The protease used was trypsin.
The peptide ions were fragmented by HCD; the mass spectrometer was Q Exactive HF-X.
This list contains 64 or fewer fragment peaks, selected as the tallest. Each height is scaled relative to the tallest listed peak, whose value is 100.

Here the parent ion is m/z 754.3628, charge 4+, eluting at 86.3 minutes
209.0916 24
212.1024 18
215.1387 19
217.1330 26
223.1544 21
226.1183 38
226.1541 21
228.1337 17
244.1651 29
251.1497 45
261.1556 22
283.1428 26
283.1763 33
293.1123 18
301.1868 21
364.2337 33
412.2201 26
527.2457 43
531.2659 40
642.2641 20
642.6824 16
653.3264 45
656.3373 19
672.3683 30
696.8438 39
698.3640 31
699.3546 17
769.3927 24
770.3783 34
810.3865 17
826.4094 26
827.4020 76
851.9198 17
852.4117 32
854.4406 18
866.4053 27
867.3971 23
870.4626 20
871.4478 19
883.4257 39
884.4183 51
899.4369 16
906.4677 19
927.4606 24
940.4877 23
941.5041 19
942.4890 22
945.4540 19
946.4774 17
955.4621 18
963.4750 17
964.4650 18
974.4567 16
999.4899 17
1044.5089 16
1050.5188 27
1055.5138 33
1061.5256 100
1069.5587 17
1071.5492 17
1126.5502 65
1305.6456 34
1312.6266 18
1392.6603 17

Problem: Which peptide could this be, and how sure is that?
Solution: IHIGNYEIDAWYFSPFPEDYGKQPK
Posterior probability: 99%
Also possible: none close

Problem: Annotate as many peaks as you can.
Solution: 244.1651: y2 | 964.4650: y8 | 1061.5256: y9 | 531.2659: y9 2+ | 1305.6456: y11 | 653.3264: y11 2+ | 696.8438: y12 2+ | 770.3783: y13 2+ | 251.1497: b2 | 364.2337: b3 | 698.3640: b6 | 827.4020: b7 | 940.4877: b8 | 1055.5138: b9 | 1126.5502: b10 | 1312.6266: b11 | 226.1541: y2-H2O | 223.1544: a2 | 226.1183: internal QP | 293.1123: internal YE